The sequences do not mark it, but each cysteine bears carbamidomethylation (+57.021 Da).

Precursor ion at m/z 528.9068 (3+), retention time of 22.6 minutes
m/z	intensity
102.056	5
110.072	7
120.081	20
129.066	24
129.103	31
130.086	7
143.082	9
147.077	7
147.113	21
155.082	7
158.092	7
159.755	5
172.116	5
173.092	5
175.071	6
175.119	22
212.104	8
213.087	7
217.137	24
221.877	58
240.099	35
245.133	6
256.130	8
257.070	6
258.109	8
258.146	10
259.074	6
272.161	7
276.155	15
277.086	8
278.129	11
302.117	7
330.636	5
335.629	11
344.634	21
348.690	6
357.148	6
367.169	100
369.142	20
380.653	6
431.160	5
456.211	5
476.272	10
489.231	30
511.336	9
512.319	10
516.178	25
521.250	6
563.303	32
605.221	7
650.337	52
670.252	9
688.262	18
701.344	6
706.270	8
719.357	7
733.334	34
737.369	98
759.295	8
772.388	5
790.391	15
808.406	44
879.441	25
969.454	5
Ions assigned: 147.113 (y1 +K) | 276.155 (y2 +E) | 476.272 (y4 +SL) | 563.303 (y5 +S) | 650.337 (y6 +S) | 737.369 (y7 +S) | 808.406 (y8 +A) | 879.441 (y9 +A) | 258.109 (b2 +EQ) | 605.221 (b5 +EM(+15.99)A) | 706.270 (b6 +T) | 129.103 (y1-18) | 130.086 (y1-17) | 258.146 (y2-18) | 719.357 (y7-18) | 790.391 (y8-18) | 240.099 (b2-18) | 369.142 (b3-18) | 516.178 (b4-18) | 688.262 (b6-18) | 759.295 (b7-18) | 102.056 (a1) | 143.082 (int AA) | 147.077 (int SS-28) | 155.082 (int AT-18) | 173.092 (int AT) | 175.071 (int SS) | 259.074 (int EM(+15.99)-18) | 277.086 (int EM(+15.99))
Suggested sequence: EQEM(+15.99)ATAASSSSLEK
Match probability: 99%
Mods: oxidation on M4
Monoisotopic mass: 1583.6985 Da
Precursor error: +0.1 ppm
Measured neutral mass: 1583.699 Da
Order not fixed by the main ion series: E1-Q2, E3-A5, S12-L13

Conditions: The specimen is from Homo sapiens. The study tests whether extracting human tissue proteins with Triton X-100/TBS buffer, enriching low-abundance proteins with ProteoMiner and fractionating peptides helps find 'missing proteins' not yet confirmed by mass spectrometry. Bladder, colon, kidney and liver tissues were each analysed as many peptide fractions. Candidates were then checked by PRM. The sample: material: bladder tissue; method: LC-MS/MS, Q Exactive HF. Spectra were acquired by HCD fragmentation.